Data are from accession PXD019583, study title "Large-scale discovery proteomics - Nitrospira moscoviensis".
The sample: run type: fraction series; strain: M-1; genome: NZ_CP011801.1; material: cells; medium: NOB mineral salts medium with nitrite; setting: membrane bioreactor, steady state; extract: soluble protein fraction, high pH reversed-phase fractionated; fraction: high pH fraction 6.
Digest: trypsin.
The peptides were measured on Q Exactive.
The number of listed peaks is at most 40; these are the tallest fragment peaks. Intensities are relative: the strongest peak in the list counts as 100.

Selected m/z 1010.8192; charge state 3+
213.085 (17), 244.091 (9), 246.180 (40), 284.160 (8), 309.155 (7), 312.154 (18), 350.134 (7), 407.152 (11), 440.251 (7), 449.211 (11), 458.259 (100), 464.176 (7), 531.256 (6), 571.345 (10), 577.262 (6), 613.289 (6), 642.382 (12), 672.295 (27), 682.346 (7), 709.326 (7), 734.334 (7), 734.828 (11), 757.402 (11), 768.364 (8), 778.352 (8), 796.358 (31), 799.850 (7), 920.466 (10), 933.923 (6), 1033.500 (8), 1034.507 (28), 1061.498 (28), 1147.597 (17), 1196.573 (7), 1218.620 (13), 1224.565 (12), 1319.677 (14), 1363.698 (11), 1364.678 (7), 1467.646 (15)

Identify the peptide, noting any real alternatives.
YERPYSPPAYQDMLTALNYDALPDVK - near certain, 99%

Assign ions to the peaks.
213.09 internal PD; 244.09 internal QD; 246.18 y2; 312.15 internal PDV; 350.13 internal YDA; 407.15 internal YQD; 440.25 y4-H2O; 449.21 b3; 458.26 y4; 464.18 internal NYDA; 531.26 b9 2+; 571.35 y5; 642.38 y6; 672.30 internal PPAYQD; 709.33 b5; 734.33 b12 2+; 757.40 y7; 768.36 a6; 778.35 b6-H2O; 796.36 b6; 799.85 b13 2+; 920.47 y8; 933.92 b16-NH3 2+; 1033.50 a9; 1034.51 y9; 1061.50 b9; 1147.60 y10; 1196.57 a10; 1218.62 y11; 1224.57 b10; 1319.68 y12; 1467.65 b12

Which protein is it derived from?
Phosphoribosylformylglycinamidine synthase subunit PurL (purL, A0A0K2G9U4), residues 371 to 396.